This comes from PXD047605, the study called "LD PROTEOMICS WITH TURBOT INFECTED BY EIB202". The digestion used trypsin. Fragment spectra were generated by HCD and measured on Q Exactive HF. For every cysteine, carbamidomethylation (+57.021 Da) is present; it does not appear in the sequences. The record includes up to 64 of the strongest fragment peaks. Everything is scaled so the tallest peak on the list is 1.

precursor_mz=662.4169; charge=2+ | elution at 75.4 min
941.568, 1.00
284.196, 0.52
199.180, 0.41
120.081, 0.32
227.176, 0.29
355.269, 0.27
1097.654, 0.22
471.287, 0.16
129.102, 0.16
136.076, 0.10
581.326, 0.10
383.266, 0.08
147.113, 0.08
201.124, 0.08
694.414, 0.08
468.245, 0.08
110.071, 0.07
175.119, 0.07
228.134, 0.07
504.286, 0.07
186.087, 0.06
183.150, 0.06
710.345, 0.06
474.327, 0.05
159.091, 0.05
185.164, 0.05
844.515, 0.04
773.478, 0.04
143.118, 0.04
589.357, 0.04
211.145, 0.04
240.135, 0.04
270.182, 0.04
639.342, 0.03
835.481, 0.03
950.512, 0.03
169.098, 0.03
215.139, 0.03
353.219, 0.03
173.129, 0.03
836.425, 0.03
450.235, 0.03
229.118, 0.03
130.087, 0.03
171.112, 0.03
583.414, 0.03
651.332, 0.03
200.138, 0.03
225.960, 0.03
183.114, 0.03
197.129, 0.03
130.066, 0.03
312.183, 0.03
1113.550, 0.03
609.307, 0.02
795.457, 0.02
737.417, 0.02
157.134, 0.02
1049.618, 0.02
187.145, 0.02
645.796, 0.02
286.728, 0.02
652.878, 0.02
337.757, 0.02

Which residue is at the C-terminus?
K, that is, lysine.

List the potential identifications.
* LIGVPAALDLITK	very strong

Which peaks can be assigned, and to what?
941.568 (y9), 284.196 (b3), 199.180 (a2), 227.176 (b2), 355.269 (a4), 1097.654 (y11), 471.287 (y9++), 129.102 (y1-H2O), 581.326 (int(PAALDL)), 383.266 (b4), 147.113 (y1), 201.124 (int(LD-CO)), 468.245 (int(PAALD)), 474.327 (y4), 844.515 (y8), 773.478 (y7), 143.118 (int(IG-CO)), 589.357 (y5), 240.135 (int(PAA)), 270.182 (int(IGV)), 169.098 (int(PA)), 215.139 (int(IT)), 353.219 (int(PAAL)), 229.118 (int(LD)), 130.087 (y1-NH3), 171.112 (int(IG)), 197.129 (int(VP)), 187.145 (int(IT-CO))

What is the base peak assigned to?
The ion observed at m/z 941.568 is y9. It represents the last 9 residues (PAALDLITK), charge 1+.

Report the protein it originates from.
Peroxisomal bifunctional enzyme (SMAX5B_018545, A0A2U9C8T0), residues 141 to 153; it is shared, with other genes numbering 2.